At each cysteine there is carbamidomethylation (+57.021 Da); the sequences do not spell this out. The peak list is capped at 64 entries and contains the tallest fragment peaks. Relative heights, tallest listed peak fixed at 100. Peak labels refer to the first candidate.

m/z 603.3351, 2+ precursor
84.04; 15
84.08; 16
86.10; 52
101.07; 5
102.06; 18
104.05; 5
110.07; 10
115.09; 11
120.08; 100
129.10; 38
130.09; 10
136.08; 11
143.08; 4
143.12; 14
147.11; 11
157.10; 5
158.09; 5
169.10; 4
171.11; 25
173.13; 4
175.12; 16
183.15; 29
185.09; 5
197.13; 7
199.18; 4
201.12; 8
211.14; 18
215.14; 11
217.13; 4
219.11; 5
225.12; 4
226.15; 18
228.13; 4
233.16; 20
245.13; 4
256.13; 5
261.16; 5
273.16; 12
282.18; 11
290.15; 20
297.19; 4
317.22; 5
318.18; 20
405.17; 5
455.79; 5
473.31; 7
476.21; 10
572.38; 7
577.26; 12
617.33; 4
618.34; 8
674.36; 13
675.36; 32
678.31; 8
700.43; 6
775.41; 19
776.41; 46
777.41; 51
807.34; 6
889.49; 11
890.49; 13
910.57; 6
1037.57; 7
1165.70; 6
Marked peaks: [(86.10, "immonium L/I"), (120.08, "immonium F"), (143.12, "a2"), (158.09, "y1-NH3"), (171.11, "b2"), (175.12, "y1"), (228.13, "internal GLG"), (318.18, "b3"), (617.33, "y7"), (674.36, "y8"), (775.41, "y9")]
Candidates:
* VAFITGGGTGLGR (confidence 0.99)
Modified residues: none
Chemical formula: C53H88N16O16
Calculated monoisotopic mass: 1204.6564 Da
Error: -0.6 ppm
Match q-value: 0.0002
Protein: 2,4-dienoyl-CoA reductase [(3E)-enoyl-CoA-producing], mitochondrial (decr1, A0A8P4KTI0)
Location: 74-86
Taxon: Dicentrarchus labrax
Measured neutral mass: 1204.656 Da
Order not shown by the fragments: V1-A2, G7-G12

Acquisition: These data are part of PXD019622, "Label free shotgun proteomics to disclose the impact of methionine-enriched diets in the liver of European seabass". Sample source (organism): Dicentrarchus labrax. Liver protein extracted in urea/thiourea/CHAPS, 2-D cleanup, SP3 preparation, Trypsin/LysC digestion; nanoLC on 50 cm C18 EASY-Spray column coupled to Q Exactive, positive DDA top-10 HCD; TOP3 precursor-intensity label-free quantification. Sample conditions: material: liver; time: 85 days of feeding. The proteins had been digested by trypsin. The instrument used was Q Exactive.